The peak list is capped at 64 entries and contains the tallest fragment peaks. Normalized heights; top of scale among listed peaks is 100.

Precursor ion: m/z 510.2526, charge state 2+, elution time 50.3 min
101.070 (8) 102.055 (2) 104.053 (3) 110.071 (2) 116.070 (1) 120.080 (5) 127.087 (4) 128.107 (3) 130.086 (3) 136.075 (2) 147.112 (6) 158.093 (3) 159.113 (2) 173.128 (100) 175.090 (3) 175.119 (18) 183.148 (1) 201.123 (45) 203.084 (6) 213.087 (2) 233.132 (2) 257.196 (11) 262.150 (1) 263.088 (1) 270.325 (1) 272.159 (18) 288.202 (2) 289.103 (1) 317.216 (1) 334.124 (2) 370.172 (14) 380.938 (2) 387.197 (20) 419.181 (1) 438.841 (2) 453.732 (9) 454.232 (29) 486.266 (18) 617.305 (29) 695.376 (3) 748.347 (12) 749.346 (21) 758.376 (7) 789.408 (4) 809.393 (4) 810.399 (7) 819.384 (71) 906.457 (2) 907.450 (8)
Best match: TVAMMVPDR (confidence 99%)
Modifications: none; Elemental formula: C42H74N12O13S2; Calculated mass: 1018.4940 Da; Precursor mass error: -3.3 ppm; Matched intensity: 70%; Bond coverage: 6 of 8; Order not shown by the fragments: T1-V2, P7-D8
What each peak is: Imm-M = 104.053; y1-NH3 = 158.093; a2 = 173.128; internal AM-CO = 175.090; y1 = 175.119; b2 = 201.123; internal AM = 203.084; internal PD = 213.087; internal MM = 263.088; b3 = 272.159; internal AMM = 334.124; y3-NH3 = 370.172; y3 = 387.197; y4 = 486.266; y5 = 617.305; y6 = 748.347; y7 = 819.384

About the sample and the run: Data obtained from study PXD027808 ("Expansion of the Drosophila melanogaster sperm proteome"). Species of origin: Drosophila melanogaster. For digestion, trypsin was used. Which instrument? Q Exactive.